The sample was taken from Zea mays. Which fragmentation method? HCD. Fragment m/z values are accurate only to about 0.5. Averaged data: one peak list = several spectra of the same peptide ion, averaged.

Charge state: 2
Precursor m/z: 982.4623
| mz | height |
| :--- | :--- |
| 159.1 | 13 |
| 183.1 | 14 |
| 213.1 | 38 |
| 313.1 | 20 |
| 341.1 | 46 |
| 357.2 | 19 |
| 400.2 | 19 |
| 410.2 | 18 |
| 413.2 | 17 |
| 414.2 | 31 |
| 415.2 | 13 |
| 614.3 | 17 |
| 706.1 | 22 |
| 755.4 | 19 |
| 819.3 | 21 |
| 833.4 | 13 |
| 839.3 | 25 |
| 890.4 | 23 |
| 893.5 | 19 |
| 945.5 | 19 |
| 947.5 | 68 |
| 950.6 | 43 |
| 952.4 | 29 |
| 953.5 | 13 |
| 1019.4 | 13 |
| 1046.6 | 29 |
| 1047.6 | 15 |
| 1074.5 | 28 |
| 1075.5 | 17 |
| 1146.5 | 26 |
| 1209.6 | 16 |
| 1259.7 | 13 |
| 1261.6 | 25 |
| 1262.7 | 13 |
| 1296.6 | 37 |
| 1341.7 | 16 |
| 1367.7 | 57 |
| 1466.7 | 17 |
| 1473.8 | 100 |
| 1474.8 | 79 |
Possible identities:
* DPGAAM[+15.9949]M[+15.9949]LAELAM[+15.9949]EAGLPK [secure]
PTMs: oxidation on M6, oxidation on M7 and oxidation on M13
Chemical formula: C82H138N20O29S3
Theoretical neutral mass: 1962.9101 Da
Share of listed intensity explained: 29%
Peak annotations:
213.1: b2
313.1: a4
341.1: b4
357.2: y3
414.2: y4
614.3: y6
706.1: b7
819.3: b8
890.4: b9
945.5: y9
1019.4: b10
1074.5: y10
1075.5: y10 M+1